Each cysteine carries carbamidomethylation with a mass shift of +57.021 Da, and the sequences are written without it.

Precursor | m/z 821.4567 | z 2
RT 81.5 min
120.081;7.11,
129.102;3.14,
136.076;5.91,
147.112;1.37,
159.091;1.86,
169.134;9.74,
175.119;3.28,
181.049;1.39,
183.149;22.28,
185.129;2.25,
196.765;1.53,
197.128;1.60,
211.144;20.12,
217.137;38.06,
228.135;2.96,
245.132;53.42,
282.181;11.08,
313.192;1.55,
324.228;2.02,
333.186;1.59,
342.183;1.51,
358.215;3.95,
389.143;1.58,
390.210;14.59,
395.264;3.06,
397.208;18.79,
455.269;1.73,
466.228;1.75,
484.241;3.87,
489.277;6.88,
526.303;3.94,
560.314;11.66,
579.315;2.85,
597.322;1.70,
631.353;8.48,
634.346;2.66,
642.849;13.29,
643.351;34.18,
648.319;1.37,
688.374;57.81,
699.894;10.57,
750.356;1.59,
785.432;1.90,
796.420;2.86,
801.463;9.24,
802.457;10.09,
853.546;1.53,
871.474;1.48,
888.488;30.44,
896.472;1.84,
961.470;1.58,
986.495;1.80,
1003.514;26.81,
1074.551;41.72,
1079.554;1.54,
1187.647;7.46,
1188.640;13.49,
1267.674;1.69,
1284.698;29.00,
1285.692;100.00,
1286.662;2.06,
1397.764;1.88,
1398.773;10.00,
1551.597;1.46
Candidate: IMLPLADSLGAAVGASR (0.99)
Mods: none
Error: +4.2 ppm
Explained intensity: 65%
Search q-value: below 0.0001
From protein: Probable electron transfer flavoprotein subunit alpha (SMACR_01843, A0A8S9A3W1)
Position in protein: 249-265
Order not shown by the fragments: I1-M2, A15-S16
Assignments:
120.081;7.11 ?,
129.102;3.14 ?,
136.076;5.91 ?,
147.112;1.37 ?,
159.091;1.86 ?,
169.134;9.74 ?,
175.119;3.28 y1,
181.049;1.39 ?,
183.149;22.28 internal-LP-28,
185.129;2.25 internal-LA,
196.765;1.53 ?,
197.128;1.60 ?,
211.144;20.12 internal-LP,
217.137;38.06 a2,
228.135;2.96 internal-AVG,
245.132;53.42 b2,
282.181;11.08 internal-PLA,
313.192;1.55 ?,
324.228;2.02 internal-LPL,
333.186;1.59 y3,
342.183;1.51 internal-MLP,
358.215;3.95 b3,
389.143;1.58 ?,
390.210;14.59 y4,
395.264;3.06 internal-LPLA,
397.208;18.79 internal-PLAD,
455.269;1.73 b4,
466.228;1.75 ?,
484.241;3.87 internal-PLADS,
489.277;6.88 y5,
526.303;3.94 ?,
560.314;11.66 y6,
579.315;2.85 ?,
597.322;1.70 internal-PLADSL,
631.353;8.48 y7,
634.346;2.66 ?,
642.849;13.29 y14^2,
643.351;34.18 ?,
648.319;1.37 ?,
688.374;57.81 y8,
699.894;10.57 ?,
750.356;1.59 ?,
785.432;1.90 ?,
796.420;2.86 ?,
801.463;9.24 y9,
802.457;10.09 ?,
853.546;1.53 ?,
871.474;1.48 ?,
888.488;30.44 y10,
896.472;1.84 ?,
961.470;1.58 ?,
986.495;1.80 y11-17,
1003.514;26.81 y11,
1074.551;41.72 y12,
1079.554;1.54 ?,
1187.647;7.46 y13,
1188.640;13.49 ?,
1267.674;1.69 y14-17,
1284.698;29.00 y14,
1285.692;100.00 ?,
1286.662;2.06 ?,
1397.764;1.88 y15,
1398.773;10.00 ?,
1551.597;1.46 ?

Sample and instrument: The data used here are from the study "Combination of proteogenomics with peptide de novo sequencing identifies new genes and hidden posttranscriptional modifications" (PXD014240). Sample species: Sordaria macrospora. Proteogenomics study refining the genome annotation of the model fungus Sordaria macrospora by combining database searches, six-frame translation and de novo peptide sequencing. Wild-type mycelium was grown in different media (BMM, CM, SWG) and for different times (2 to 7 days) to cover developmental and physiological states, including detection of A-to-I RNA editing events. Experimental condition: strain: R19027 (wild type); genotype: wild type; genome: PRJNA391581; material: mycelium; time: 7 days; medium: BMM liquid medium; method: trypsin digestion, pH 8. Peptides were produced with trypsin as the protease.